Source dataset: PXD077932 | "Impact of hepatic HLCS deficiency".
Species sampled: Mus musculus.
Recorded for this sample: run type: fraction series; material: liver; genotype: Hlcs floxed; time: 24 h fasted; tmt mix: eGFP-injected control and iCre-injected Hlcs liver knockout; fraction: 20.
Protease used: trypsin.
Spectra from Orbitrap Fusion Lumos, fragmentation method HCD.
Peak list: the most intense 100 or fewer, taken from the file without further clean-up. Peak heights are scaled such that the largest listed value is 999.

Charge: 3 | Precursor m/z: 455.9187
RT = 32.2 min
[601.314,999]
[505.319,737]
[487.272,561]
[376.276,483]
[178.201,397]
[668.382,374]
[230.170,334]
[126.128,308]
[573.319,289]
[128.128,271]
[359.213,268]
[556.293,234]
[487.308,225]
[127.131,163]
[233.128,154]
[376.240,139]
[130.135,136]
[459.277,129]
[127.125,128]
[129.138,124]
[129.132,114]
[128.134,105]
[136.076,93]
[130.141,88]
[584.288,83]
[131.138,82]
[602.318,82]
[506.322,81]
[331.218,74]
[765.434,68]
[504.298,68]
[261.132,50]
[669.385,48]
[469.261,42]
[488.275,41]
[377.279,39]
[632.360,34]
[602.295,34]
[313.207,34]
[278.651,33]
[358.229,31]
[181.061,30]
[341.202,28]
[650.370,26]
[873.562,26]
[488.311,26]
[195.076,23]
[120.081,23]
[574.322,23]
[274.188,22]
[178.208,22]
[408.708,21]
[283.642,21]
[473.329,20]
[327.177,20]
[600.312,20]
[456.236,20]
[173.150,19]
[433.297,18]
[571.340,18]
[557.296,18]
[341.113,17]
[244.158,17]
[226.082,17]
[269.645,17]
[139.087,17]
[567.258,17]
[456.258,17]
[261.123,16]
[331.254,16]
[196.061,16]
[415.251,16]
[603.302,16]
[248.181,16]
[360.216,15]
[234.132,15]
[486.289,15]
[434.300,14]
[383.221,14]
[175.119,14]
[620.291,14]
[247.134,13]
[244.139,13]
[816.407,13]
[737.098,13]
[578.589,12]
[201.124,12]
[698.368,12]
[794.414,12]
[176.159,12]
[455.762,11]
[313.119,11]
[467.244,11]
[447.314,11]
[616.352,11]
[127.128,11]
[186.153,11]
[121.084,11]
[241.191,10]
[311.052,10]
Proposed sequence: [+229.1629]-EQNPYEK[+229.1629] 99%
Molecular formula: C55[13C]8H98N12[15N]2O19
Precursor mass error: +0.1 ppm
Intensity explained: 79%
From protein: Pituitary tumor-transforming gene 1 protein-interacting protein (Pttg1ip, Q8R143)
Residues: 167-173
Organism: Mus musculus
Order taken from the database: none
Fragment matches:
mz,ion
126.128,reporter
127.125,reporter
127.128,reporter
127.131,reporter
128.128,reporter
128.134,reporter
129.132,reporter
129.138,reporter
130.135,reporter
130.141,reporter
131.138,reporter
136.076,immonium Y
230.170,intact tag
233.128,int PY-CO
234.132,int PY-CO isotope
244.158,y2-H2O++
261.123,int PY
331.218,a1
359.213,b1
360.216,b1 isotope
376.276,y1
377.279,y1 isotope
383.221,y4++
459.277,a2
469.261,b2-H2O
487.272,b2
487.308,y2-H2O
488.275,b2 isotope
488.311,y2-H2O isotope
505.319,y2
506.322,y2 isotope
573.319,a3
574.322,a3 isotope
584.288,b3-NH3
601.314,b3
602.318,b3 isotope
650.370,y3-H2O
668.382,y3
669.385,y3 isotope
698.368,b4
765.434,y4